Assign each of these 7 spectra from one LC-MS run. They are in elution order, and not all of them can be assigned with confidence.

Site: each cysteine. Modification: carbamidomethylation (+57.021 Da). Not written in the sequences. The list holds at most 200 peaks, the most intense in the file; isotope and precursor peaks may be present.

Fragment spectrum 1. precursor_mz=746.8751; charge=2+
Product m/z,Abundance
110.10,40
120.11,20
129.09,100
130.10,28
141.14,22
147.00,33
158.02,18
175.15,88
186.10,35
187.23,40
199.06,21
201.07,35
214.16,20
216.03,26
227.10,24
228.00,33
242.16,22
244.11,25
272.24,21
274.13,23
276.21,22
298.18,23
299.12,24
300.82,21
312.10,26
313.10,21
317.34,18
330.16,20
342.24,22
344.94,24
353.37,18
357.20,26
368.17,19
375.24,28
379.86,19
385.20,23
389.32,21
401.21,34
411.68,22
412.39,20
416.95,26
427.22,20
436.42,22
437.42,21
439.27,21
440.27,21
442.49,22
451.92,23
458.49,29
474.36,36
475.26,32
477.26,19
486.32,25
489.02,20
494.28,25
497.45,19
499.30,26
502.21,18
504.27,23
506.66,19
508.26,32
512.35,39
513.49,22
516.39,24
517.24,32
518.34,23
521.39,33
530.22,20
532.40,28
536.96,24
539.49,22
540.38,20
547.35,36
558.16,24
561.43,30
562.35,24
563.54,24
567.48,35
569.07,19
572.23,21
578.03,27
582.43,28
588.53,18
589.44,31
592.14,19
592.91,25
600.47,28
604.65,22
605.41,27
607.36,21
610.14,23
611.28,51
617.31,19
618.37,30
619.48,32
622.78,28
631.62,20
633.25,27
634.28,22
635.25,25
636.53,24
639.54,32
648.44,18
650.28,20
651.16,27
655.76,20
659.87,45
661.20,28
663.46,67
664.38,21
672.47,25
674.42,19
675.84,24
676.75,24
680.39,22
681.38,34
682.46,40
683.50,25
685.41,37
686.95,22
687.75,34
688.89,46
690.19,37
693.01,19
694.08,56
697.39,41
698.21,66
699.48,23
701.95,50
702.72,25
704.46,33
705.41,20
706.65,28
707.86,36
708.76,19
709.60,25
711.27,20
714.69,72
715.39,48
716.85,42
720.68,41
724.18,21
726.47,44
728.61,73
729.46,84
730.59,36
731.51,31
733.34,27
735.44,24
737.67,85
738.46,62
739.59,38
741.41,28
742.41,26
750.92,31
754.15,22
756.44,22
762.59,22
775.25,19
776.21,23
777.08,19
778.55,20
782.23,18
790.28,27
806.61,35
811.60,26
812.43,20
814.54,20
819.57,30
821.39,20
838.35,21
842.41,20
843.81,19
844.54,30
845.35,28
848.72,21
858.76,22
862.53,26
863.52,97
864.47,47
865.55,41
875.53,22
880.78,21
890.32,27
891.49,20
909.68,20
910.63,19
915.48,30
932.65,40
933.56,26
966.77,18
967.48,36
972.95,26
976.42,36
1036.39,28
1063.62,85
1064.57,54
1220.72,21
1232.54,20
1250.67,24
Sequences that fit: no peptide assigned

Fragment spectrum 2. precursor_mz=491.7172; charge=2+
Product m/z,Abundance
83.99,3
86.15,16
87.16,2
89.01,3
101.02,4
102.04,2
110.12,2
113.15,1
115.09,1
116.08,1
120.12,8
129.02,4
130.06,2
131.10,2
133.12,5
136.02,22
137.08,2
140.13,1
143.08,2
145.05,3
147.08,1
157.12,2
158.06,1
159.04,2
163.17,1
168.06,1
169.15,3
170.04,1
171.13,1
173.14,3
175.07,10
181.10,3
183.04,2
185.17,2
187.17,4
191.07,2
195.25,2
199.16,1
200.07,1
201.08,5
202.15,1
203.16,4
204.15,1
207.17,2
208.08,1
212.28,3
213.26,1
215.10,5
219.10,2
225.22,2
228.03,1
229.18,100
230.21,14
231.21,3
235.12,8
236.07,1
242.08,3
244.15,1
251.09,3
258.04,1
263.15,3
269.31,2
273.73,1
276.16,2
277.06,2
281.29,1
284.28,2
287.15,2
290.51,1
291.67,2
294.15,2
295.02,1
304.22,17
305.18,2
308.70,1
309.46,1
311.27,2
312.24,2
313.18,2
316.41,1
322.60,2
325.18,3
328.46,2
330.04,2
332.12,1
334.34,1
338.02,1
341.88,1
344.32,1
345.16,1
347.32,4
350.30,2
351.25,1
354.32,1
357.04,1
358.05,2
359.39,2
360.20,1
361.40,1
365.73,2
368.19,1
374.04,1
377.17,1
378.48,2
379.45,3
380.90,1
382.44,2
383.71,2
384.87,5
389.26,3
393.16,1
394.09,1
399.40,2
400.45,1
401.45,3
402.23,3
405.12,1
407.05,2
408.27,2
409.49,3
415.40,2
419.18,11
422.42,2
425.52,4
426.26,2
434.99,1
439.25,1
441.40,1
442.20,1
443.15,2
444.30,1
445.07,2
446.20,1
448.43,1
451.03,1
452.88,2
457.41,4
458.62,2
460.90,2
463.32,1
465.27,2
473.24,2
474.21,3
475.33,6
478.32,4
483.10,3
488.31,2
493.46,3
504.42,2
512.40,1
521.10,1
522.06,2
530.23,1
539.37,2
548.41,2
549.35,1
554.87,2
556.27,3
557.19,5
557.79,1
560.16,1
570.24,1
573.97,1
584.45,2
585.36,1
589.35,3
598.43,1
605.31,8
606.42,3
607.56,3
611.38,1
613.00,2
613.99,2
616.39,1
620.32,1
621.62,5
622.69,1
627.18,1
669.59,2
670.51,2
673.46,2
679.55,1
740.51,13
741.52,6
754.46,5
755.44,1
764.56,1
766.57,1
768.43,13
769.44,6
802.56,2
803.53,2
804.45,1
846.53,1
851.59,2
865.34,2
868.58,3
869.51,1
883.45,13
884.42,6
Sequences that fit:
1) VDYWDER | 0.90
Marked peaks: immonium Y at 136.02; y2 at 304.22; y6 at 883.45; y5 at 768.43; y3 at 419.18; y1 at 175.07; y4 at 605.31; y5 13C at 769.44; y6 13C at 884.42; b2 at 215.10; a2 at 187.17; y3-NH3 at 402.23; y4 13C at 606.42; immonium W at 159.04

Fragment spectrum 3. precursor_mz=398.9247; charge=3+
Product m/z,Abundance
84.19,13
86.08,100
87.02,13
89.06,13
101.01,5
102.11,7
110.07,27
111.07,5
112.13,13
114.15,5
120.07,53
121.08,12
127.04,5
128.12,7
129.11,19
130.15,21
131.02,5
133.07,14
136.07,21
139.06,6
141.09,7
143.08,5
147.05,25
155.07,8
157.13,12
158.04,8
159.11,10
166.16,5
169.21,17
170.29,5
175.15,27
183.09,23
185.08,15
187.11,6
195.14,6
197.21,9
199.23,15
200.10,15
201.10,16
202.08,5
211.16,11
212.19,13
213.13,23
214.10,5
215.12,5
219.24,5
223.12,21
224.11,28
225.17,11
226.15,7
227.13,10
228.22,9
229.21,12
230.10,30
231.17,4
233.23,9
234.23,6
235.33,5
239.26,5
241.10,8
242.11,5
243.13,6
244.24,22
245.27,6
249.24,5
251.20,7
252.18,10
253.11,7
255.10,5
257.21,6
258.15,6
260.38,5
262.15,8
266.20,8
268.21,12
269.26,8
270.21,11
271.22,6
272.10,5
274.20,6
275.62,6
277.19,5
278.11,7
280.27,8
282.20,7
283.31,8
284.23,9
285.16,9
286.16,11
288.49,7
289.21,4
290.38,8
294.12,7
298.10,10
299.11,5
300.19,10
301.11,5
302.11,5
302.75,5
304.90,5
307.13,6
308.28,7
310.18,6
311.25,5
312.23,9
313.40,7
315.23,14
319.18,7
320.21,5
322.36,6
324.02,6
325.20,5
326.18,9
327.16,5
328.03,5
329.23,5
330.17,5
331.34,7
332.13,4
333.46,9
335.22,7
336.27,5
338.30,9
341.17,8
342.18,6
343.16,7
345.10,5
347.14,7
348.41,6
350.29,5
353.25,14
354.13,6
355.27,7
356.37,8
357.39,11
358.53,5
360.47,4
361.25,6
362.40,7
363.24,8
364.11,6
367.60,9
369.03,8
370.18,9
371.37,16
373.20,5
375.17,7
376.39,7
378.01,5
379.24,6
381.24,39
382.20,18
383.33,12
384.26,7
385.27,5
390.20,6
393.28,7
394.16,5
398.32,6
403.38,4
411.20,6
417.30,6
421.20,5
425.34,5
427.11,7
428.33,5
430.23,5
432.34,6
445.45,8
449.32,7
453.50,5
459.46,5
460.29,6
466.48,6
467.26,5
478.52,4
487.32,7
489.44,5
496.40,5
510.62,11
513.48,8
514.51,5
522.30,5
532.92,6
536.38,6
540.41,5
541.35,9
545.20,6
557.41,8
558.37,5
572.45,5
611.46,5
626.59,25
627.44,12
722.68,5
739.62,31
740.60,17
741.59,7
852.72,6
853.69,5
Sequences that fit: none found

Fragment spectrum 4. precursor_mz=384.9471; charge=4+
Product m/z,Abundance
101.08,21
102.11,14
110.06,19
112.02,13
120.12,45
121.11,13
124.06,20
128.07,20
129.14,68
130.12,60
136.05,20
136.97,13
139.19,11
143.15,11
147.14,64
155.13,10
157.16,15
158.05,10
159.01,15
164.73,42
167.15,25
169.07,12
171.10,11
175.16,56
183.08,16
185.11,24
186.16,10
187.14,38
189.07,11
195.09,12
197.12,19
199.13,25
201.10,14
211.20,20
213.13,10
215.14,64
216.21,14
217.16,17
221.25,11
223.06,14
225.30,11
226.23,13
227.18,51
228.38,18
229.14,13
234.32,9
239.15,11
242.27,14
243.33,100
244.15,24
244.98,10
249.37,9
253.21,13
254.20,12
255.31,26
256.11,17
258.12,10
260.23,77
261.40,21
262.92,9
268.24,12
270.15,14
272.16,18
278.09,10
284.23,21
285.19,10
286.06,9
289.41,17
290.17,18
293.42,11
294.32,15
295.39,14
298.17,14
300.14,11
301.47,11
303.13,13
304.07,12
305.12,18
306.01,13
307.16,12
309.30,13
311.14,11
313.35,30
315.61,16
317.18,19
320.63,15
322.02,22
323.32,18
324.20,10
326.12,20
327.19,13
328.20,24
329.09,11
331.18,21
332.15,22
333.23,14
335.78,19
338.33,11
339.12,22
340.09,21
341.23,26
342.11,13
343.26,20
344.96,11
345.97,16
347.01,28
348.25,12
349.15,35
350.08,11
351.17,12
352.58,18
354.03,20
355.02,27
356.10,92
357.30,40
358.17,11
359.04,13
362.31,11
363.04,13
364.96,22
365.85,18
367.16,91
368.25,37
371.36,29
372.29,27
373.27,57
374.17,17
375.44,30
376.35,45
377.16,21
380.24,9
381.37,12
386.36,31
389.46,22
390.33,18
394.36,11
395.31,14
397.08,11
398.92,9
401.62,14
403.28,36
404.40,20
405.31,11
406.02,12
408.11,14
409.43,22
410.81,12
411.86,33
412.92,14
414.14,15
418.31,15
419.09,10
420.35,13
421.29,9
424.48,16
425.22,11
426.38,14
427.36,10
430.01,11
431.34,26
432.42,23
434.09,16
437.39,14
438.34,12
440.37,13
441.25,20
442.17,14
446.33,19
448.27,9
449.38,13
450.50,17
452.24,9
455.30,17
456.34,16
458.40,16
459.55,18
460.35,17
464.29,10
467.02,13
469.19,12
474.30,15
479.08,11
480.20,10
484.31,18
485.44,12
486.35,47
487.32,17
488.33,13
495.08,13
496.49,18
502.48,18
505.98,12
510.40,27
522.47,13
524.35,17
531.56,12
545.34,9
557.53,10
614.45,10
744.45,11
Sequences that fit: not identified

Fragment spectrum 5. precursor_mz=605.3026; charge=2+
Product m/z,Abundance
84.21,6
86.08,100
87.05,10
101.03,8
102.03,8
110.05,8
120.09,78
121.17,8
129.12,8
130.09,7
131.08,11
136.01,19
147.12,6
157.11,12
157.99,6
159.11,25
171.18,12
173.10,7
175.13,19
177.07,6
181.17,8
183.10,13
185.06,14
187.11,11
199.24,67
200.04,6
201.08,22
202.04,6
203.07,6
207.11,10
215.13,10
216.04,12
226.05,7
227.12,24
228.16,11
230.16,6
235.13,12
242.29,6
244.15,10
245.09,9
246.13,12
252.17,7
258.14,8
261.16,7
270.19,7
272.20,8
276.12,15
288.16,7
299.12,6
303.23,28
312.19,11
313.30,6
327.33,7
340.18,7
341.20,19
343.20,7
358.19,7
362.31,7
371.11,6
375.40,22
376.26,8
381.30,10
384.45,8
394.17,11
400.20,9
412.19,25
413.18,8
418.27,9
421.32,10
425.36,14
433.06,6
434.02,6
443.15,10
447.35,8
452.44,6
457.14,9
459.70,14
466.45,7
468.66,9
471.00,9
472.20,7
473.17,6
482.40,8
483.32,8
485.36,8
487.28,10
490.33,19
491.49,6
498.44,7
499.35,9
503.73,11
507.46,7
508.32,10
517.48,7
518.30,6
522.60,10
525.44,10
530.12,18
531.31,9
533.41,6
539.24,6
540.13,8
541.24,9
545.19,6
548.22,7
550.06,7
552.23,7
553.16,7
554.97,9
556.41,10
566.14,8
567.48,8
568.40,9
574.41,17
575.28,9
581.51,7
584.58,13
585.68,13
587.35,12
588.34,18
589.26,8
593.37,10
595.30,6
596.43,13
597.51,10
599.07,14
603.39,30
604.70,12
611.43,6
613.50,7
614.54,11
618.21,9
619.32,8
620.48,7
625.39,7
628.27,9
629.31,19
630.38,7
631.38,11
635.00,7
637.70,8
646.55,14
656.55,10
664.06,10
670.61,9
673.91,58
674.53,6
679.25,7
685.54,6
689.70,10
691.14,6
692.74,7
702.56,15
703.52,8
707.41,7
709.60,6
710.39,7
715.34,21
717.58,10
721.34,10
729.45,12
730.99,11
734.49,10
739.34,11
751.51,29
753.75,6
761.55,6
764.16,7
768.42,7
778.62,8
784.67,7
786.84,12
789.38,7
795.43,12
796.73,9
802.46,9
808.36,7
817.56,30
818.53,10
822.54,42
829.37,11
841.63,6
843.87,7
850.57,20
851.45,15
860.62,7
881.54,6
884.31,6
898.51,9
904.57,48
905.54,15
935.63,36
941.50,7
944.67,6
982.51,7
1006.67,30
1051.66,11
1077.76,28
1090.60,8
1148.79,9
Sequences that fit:
1) TGFSDVLDVEK | 0.80
2) something else | 0.20
Marked peaks: immonium L/I at 86.08; immonium F at 120.09; y8 at 904.57; y7 at 817.56; b2 at 159.11; y3 at 375.40; y4 at 490.33; y8 13C at 905.54; y6 at 702.56; precursor-H2O++ at 596.43; y9 at 1051.66; a2 at 131.08; b5 at 508.32; y7 13C at 818.53; y6 13C at 703.52; y3 13C at 376.26; y10-H2O at 1090.60; b3-H2O at 288.16; y4 13C at 491.49; y1 at 147.12

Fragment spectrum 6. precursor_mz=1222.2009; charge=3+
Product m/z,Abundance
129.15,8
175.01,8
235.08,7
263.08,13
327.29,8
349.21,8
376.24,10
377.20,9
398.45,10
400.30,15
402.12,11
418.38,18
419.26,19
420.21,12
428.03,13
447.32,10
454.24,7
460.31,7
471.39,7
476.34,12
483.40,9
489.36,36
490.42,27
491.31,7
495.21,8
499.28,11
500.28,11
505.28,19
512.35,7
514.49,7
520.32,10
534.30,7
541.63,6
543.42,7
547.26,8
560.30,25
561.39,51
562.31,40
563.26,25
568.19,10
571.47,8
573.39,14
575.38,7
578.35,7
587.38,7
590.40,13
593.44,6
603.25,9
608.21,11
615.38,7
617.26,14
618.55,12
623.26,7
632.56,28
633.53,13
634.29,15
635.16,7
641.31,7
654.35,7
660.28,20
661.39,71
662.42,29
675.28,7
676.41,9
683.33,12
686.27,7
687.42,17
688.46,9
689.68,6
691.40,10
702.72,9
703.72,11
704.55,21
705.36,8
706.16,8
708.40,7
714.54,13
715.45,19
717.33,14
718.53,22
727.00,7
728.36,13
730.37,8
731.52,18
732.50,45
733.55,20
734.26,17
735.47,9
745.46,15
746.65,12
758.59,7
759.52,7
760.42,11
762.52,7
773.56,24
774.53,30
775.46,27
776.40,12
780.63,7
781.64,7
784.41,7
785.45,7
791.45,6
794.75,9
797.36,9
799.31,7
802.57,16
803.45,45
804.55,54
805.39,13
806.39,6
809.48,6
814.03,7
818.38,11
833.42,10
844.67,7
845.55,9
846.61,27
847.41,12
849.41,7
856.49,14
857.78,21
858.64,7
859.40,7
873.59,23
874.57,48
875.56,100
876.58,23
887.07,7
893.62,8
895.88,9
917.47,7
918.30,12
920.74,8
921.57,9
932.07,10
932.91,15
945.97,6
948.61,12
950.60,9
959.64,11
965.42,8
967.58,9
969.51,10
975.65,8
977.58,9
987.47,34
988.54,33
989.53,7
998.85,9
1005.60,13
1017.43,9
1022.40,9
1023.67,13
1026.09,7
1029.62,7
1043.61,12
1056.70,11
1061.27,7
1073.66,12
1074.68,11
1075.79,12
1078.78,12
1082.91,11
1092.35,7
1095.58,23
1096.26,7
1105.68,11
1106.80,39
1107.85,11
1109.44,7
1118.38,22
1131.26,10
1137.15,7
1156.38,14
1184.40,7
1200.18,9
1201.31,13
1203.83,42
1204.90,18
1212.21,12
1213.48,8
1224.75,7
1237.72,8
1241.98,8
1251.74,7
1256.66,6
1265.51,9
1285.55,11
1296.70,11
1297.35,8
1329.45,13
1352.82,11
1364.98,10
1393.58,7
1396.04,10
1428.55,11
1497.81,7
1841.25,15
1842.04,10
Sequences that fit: unknown

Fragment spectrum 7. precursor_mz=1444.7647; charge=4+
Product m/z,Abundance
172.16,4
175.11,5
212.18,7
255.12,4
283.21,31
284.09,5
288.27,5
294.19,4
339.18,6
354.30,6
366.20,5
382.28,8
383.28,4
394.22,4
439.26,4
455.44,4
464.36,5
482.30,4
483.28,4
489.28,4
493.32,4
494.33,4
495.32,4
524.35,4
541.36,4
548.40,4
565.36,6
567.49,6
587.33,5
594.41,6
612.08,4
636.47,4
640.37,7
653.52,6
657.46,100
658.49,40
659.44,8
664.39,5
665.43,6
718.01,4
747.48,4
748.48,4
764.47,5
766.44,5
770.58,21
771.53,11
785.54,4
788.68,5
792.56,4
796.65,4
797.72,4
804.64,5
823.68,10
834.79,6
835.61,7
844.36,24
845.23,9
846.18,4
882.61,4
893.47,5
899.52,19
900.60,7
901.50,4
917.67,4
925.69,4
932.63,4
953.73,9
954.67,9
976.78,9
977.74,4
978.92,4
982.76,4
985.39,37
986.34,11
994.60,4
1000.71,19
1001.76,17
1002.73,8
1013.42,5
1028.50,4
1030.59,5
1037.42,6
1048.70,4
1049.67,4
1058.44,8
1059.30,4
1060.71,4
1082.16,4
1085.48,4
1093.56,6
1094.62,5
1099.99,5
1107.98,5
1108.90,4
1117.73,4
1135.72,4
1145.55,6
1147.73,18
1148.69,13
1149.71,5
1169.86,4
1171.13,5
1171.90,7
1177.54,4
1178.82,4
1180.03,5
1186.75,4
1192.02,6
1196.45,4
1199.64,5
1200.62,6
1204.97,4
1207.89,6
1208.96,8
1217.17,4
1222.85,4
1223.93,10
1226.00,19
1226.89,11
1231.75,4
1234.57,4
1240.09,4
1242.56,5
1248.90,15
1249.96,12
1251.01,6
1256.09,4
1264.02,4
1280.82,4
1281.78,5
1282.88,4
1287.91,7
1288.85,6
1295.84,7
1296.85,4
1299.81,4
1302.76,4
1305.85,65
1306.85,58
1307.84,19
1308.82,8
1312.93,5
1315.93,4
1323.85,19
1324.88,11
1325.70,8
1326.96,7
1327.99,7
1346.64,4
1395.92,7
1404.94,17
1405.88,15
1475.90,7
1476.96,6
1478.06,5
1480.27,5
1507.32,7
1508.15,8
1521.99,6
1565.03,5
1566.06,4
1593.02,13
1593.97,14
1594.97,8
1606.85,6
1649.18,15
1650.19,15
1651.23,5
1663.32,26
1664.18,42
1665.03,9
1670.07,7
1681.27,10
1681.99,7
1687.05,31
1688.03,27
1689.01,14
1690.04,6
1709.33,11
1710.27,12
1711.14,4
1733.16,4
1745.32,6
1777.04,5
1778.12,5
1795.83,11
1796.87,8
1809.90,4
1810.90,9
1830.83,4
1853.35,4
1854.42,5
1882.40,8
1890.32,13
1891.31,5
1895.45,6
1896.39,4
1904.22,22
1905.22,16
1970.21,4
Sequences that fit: no peptide assigned

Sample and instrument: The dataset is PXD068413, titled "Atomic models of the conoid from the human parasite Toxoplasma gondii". The sample under study is from Toxoplasma gondii. Enzyme: trypsin. MS/MS acquired on Orbitrap Eclipse. Low-resolution MS/MS; allow 0.5 m/z on fragment masses.